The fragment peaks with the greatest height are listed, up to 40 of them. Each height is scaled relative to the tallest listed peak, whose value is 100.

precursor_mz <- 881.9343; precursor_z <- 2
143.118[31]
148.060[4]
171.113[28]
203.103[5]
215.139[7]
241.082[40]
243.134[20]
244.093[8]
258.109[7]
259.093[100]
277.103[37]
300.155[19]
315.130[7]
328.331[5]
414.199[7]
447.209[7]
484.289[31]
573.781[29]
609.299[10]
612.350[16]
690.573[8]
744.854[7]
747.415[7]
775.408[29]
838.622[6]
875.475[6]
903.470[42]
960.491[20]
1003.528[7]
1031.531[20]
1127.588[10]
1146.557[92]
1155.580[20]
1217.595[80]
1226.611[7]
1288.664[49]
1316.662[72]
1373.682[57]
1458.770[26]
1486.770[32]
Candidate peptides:
#1 VRIDQYQGADAVGLEE - firm
Chemical formula: C75H119N21O28
Theoretical neutral mass: 1761.8533 Da
Bond coverage: 12 of 15
Source protein: Thioredoxin-like protein 1 (Txnl1, Q8CDN6)
Neutral mass: 1761.854 Da
Order not shown by the fragments: V1-D4
Identified fragments: 148.060: y1 +E; 277.103: y2 +E; 447.209: y4 +GL; 484.289: b4; 612.350: b5 +Q; 775.408: b6 +Y; 903.470: b7 +Q; 960.491: b8 +G; 1031.531: b9 +A; 1146.557: b10 +D; 573.781: b10 2+; 1217.595: b11 +A; 609.299: b11 2+; 1316.662: b12 +V; 1373.682: b13 +G; 1486.770: b14 +L; 259.093: y2-H2O; 747.415: a6; 875.475: a7; 1003.528: a9; 1288.664: a12; 1458.770: a14; 143.118: int(AV-CO); 171.113: int(AV); 215.139: int(LE-CO); 243.134: int(LE); 244.093: int(DQ); 258.109: int(ADA); 300.155: int(GLE); 315.130: int(GADA)

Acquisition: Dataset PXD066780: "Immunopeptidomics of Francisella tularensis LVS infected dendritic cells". MHC-II (I-Ab) complexes were immunoprecipitated with Y-3P antibody, acid-eluted and cleaned by SCX and C18 solid-phase extraction. Bacterial pellets were lysed in SDC and digested with Lys-C/trypsin. Nano-LC C18 reversed phase with positive-mode HCD DDA on a Q Exactive. These peptides were analyzed without prior protease digestion. These spectra were measured on Q Exactive.